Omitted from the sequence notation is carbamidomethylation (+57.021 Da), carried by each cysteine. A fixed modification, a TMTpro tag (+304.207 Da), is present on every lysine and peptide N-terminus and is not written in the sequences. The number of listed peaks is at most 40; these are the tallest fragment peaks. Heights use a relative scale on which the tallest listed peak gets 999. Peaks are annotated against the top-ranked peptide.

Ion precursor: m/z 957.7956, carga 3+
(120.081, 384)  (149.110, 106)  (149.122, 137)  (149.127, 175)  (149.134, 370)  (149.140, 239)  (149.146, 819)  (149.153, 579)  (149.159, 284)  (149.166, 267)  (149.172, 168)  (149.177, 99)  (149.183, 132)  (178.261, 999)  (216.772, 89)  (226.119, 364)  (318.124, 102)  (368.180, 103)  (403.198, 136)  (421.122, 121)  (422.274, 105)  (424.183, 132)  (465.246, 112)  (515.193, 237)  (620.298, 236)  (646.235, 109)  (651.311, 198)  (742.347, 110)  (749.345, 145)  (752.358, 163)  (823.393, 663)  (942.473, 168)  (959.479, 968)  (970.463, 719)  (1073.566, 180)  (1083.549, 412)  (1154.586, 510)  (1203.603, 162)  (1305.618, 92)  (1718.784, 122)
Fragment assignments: 620.298 is y4; 749.345 is y5; 959.479 is y7; 1203.603 is y9; 465.246 is b1; 651.311 is b3; 752.358 is b4; 823.393 is b5; 970.463 is b6; 1083.549 is b7; 1154.586 is b8; 318.124 is y2-NH3; 942.473 is a6; 226.119 is int. PQ; 421.122 is int. CEM; 515.193 is int. PQCE; 646.235 is int. PQCEM; 120.081 is Imm-F
Call: CGETAFIAPQCEMIPIEWVCR
Confidence in the match: high, 99%
Runners-up: none in contention
Mods: only the fixed ones; Calculated monoisotopic mass: 2870.3548 Da; Error: +3.5 ppm; Explained intensity: 51%; Backbone bonds with an ion: 11 of 20; From protein: Bifunctional phosphoribosylaminoimidazole carboxylase/phosphoribosylaminoimidazole succinocarboxamide synthetase (Paics, Q9DCL9); Taxon: Mus musculus; Measured neutral mass: 2870.365 Da; Order not fixed by the main ion series: G2-E3, P9-E12, M13-I14, P15-I16, W18-R21

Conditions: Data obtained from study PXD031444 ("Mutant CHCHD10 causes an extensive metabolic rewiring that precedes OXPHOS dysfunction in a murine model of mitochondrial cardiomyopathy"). Biological source: Mus musculus. For digestion, trypsin was used. These are HCD spectra acquired on Orbitrap Fusion Lumos.